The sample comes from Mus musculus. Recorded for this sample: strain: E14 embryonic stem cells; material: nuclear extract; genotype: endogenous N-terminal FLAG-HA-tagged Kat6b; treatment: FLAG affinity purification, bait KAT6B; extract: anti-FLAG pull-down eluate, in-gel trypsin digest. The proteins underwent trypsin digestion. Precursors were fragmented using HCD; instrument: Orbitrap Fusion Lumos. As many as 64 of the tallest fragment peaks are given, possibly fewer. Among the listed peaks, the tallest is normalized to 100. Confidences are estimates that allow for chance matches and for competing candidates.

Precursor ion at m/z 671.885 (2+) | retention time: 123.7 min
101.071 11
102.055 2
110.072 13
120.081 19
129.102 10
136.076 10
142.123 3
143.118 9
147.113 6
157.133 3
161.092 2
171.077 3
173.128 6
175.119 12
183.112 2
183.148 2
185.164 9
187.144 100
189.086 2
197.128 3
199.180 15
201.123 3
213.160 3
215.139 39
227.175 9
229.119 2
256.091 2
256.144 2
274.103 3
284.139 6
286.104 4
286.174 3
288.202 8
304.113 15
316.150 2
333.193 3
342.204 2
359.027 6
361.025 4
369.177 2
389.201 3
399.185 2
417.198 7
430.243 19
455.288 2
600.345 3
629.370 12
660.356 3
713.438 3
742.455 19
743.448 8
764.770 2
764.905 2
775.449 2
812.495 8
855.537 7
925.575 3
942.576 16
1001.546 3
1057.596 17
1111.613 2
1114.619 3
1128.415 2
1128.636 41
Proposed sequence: TIADSLINNLLR
Estimated probability: 0.99
Share of listed intensity explained: 58%; Protein's organism: Mus musculus; Residues the ladder does not order: T1-I2, N8-L10
Ions assigned:
173.128: SL-CO internal
175.119: y_1
183.112: SL-H2O internal
187.144: a_2
197.128: b_2-H2O
199.180: LI-CO internal
201.123: SL internal
215.139: b_2
227.175: LI internal
256.091: ADS-H2O internal
274.103: ADS internal
286.174: b_3
288.202: y_2
316.150: DSL internal
629.370: y_5
742.455: y_6
855.537: y_7
942.576: y_8
1057.596: y_9
1111.613: y_10-NH3
1128.636: y_10